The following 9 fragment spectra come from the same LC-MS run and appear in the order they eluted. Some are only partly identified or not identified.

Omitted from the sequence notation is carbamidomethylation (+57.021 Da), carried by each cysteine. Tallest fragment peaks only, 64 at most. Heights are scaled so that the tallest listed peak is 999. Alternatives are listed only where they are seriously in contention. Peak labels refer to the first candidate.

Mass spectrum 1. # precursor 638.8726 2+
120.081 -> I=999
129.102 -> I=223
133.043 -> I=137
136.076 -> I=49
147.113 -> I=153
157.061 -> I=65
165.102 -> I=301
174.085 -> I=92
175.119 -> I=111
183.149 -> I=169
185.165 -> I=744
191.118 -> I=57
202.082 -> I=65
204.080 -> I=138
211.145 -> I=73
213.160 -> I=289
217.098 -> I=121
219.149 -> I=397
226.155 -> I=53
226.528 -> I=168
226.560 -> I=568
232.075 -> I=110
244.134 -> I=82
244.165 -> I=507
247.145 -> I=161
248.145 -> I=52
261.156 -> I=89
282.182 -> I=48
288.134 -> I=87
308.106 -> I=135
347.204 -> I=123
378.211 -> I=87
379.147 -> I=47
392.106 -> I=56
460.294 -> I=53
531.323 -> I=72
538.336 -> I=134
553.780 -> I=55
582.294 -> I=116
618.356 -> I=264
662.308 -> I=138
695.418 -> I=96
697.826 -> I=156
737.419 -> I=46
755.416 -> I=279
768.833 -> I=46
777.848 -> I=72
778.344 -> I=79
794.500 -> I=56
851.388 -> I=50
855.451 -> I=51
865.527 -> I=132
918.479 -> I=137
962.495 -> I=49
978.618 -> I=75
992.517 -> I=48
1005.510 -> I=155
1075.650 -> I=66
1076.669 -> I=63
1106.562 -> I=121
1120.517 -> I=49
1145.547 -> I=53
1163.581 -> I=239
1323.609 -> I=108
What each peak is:
* 147.113 = y1 +K
* 261.156 = y2 +N
* 695.418 = y6
* 794.500 = y7 +V
* 865.527 = y8 +A
* 978.618 = y9 +L
* 1075.650 = y10 +P
* 538.336 = y10++
* 202.082 = b2 +NS
* 129.102 = y1-H2O
* 174.085 = a2
Peptide: NSPLAVAHLINK 0.90
Molecular formula: C57H97N17O16; Theoretical neutral mass: 1275.7299 Da; Error: +0.6 ppm; Stretches of unproven order: N1-S2, A7-I10
Probably co-isolated: IVFCACGTSYHSAIATR, 3+, precursor 638.64. Ions: y1 175.119, b2 213.160, y3 347.204, y5 531.323, y6 618.356, y7 755.416, y8 918.479, y9 1005.510, y10 1106.562, y11 1163.581, y12 1323.609

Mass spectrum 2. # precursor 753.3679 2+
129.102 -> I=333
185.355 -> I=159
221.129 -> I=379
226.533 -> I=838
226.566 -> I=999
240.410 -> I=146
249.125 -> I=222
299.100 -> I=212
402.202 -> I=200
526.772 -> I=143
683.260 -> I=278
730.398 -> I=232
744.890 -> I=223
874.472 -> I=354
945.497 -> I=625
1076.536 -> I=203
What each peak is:
* 874.472 = y9
* 945.497 = y10 +A
* 1076.536 = y11 +M
* 129.102 = y1-H2O
* 299.100 = b4-H2O
Peptide: DGSGLMASNGIDAGIK 0.60

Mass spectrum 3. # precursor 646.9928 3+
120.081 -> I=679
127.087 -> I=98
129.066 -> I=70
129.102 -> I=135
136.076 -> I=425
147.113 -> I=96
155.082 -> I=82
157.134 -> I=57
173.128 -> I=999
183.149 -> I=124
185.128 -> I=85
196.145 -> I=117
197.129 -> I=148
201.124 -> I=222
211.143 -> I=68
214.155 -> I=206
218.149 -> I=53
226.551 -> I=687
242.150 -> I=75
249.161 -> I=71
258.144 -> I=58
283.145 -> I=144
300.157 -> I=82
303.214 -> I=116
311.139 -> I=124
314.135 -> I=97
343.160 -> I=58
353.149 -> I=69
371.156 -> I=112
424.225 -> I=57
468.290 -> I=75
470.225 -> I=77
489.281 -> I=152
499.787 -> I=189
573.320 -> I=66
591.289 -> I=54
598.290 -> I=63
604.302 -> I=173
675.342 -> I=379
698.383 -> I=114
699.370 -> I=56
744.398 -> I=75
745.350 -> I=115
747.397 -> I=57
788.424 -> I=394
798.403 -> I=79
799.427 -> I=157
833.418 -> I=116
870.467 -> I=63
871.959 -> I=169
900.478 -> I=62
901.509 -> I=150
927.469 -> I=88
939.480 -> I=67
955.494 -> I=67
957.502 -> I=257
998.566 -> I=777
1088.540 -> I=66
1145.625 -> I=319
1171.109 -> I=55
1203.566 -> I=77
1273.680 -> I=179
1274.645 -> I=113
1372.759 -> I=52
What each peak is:
* 147.113 = y1 +K
* 218.149 = y2 +A
* 468.290 = y4 +HL
* 698.383 = y6 +TE
* 799.427 = y7 +T
* 900.478 = y8 +T
* 957.502 = y9 +G
* 1088.540 = y10 +M
* 1203.566 = y11 +D
* 604.302 = y16+++
* 242.150 = b2 +QI
* 129.102 = y1-H2O
* 201.124 = y2-NH3
* 939.480 = y9-H2O
* 833.418 = b7-H2O
* 214.155 = a2
* 300.157 = internal LAD
* 424.225 = internal IFY
* 120.081 = F immonium
* 136.076 = Y immonium
Peptide: QIFYLADMGTTTEHLAK 0.99
Molecular formula: C87H135N21O27S; Theoretical neutral mass: 1937.9557 Da; Error: +0.4 ppm; Stretches of unproven order: F3-A6, T12-E13, H14-L15

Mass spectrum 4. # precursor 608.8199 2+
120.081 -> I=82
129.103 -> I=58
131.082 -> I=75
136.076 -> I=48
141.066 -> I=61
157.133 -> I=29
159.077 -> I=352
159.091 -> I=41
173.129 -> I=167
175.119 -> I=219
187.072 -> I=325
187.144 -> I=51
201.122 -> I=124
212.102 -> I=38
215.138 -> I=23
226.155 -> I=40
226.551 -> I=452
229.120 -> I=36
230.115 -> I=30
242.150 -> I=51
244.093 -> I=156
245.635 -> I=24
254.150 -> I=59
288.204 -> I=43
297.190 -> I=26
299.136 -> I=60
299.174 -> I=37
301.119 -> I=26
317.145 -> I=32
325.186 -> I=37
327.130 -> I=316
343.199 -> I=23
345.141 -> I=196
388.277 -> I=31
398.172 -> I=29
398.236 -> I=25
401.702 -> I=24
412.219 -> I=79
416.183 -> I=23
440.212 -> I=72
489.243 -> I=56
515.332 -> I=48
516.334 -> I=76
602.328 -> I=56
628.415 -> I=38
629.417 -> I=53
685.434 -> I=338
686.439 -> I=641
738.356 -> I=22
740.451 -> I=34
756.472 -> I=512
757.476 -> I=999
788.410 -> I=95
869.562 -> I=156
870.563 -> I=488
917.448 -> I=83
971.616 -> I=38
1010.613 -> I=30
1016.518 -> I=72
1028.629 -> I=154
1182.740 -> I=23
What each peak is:
* 175.119 = y1 +R
* 489.243 = y4 +ANE
* 602.328 = y5 +I
* 788.410 = y6 +W
* 917.448 = y7 +E
* 1016.518 = y8 +V
* 201.122 = b2 +SI
* 173.129 = a2
* 159.091 = W immonium
Peptide: SIVEWIANER 0.90
Molecular formula: C54H85N15O17; Theoretical neutral mass: 1215.6248 Da; Error: +0.4 ppm; Stretches of unproven order: S1-I2, A7-E9
Probably co-isolated: DAGTIAGLQVLR, 2+, precursor 607.35. Ions: b2 187.072, b3 244.093, y2 288.204, b4 345.141, y4 515.332, y5 628.415, y6 685.434, y7 756.472, y8 869.562

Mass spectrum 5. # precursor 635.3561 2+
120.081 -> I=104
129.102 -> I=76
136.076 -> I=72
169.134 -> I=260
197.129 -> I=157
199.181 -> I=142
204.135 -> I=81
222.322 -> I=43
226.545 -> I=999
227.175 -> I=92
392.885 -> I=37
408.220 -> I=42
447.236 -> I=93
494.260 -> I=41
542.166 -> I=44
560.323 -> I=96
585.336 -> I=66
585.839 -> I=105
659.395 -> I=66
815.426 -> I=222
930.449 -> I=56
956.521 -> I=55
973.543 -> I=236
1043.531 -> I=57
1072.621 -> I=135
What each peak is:
* 815.426 = y7
* 408.220 = y7++
* 930.449 = y8 +D
* 1043.531 = y9 +L
* 227.175 = b2 +LL
* 199.181 = a2
Peptide: LLLDPEDVSLR 0.90
Molecular formula: C56H96N14O19; Theoretical neutral mass: 1268.6976 Da; Error: +0.0 ppm; Stretches of unproven order: P5-R11

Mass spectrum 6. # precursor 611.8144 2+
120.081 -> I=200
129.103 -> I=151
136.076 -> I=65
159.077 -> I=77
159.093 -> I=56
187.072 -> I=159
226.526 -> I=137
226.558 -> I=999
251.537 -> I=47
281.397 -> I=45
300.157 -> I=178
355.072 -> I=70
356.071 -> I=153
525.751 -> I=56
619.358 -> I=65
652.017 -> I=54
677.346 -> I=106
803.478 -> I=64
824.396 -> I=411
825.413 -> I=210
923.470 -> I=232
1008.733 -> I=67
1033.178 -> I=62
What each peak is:
* 677.346 = y5
* 824.396 = y6 +F
* 923.470 = y7 +V
* 187.072 = b2 +DA
* 300.157 = b3 +L
* 159.077 = a2
* 120.081 = F immonium
* 159.093 = W immonium
Peptide: DALVFTWNTR 0.90
Molecular formula: C56H83N15O16; Theoretical neutral mass: 1221.6142 Da; Error: +0.0 ppm; Stretches of unproven order: D1-A2, T6-R10

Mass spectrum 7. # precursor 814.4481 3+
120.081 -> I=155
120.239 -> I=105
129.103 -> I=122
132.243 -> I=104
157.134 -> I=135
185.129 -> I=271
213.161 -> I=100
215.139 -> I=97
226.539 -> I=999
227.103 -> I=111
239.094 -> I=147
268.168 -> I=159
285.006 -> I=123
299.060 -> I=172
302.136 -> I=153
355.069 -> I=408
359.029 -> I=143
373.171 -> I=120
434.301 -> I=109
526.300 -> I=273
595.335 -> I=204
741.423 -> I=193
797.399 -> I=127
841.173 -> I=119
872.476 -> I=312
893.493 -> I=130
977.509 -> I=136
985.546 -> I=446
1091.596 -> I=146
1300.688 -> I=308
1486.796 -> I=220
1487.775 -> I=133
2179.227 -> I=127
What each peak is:
* 526.300 = y6
* 741.423 = y8 +SK
* 872.476 = y9 +M
* 985.546 = y10 +I
* 1300.688 = y13 +DSI
* 1486.796 = y15 +SV
* 893.493 = y18++ +SVL
* 185.129 = b2 +LA
* 129.103 = y1-H2O
* 268.168 = b3-H2O
* 157.134 = a2
* 302.136 = internal ATE
* 373.171 = internal ATEA
Peptide: LATEAAVSVLSVDSIIMSKPAGGPK 0.90
Molecular formula: C107H185N27O35S; Theoretical neutral mass: 2440.3247 Da; Error: -0.9 ppm; Stretches of unproven order: L1-A2, T3-V7, S8-L10, S11-V12, D13-I15, S18-K19, P20-K25

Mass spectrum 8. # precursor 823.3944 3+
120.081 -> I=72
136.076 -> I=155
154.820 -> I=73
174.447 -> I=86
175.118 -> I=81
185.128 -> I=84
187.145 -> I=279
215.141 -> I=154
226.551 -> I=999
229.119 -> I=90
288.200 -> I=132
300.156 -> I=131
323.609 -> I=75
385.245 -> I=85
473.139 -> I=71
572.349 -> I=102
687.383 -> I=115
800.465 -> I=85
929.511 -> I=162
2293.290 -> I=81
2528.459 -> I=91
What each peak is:
* 175.118 = y1 +R
* 572.349 = y5
* 687.383 = y6 +D
* 800.465 = y7 +I
* 929.511 = y8 +E
* 120.081 = F immonium
Peptide: AM[+15.9949]M[+15.9949]PFSIVGSEEEVEIDGQLVR 0.60

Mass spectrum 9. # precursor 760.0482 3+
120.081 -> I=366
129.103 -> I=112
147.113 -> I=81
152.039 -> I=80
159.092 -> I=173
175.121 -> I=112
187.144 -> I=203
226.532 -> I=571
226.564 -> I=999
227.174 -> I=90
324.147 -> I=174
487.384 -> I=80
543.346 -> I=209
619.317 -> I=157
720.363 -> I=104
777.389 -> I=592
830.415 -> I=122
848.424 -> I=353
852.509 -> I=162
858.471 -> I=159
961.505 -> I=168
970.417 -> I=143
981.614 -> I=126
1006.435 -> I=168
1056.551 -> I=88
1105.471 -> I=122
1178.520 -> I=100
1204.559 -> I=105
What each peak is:
* 175.121 = y1 +R
* 619.317 = y6
* 720.363 = y7 +T
* 777.389 = y8 +G
* 848.424 = y9 +A
* 961.505 = y10 +I
* 1105.471 = b10
* 1204.559 = b11 +V
* 830.415 = y9-H2O
* 187.144 = a2
* 227.174 = internal II
* 120.081 = F immonium
Peptide: TLNDNGFEDVVIIAGTGAQSTR 0.90
Molecular formula: C96H156N28O36; Theoretical neutral mass: 2277.1237 Da; Error: -0.4 ppm; Stretches of unproven order: T1-V10, G17-T21

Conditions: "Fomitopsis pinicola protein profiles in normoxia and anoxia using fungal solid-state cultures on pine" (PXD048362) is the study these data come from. Source organism: Fomitopsis pinicola. Protease for the digest: trypsin. Instrument = Orbitrap Exploris 480.